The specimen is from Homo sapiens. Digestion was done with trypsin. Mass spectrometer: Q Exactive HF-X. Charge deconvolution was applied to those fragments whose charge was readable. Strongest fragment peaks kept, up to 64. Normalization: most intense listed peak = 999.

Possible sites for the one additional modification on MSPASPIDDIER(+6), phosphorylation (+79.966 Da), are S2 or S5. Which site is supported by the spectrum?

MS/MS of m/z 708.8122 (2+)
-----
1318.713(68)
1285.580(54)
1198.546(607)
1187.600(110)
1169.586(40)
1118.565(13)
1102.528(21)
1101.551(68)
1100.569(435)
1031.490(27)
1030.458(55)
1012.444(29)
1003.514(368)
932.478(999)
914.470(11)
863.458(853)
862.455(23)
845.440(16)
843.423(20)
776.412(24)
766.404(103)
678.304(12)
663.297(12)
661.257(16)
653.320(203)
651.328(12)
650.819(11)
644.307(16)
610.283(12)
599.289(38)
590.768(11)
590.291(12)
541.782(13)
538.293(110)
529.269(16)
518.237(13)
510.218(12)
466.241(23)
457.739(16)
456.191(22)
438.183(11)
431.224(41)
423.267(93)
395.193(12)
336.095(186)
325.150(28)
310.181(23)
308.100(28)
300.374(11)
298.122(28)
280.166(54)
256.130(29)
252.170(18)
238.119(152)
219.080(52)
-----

The site is S5: MSPAS(ph)PIDDIER(+6). What is seen for b2 at 219.080, y8 at 1030.458 and y10 at 1198.546 fits S5 and does not fit S2.

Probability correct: 0.99
Fragment annotation: b2 at 219.080, int(SPA-18) at 238.119, int(SPA) at 256.130, b3-18 at 298.122, y2 at 310.181, int(PAS(ph)) at 336.095, y3 at 423.267, b5-98 at 456.191, y4 at 538.293, y10-18(2+) at 590.768, y5 at 653.320, int(PAS(ph)PID) at 661.257, y6 at 766.404, y7-18 at 845.440, y7 at 863.458, y8-98 at 932.478, y9-98 at 1003.514, y8-18 at 1012.444, y8 at 1030.458, y10-98 at 1100.569, y11-98 at 1187.600, y10 at 1198.546, y11 at 1285.580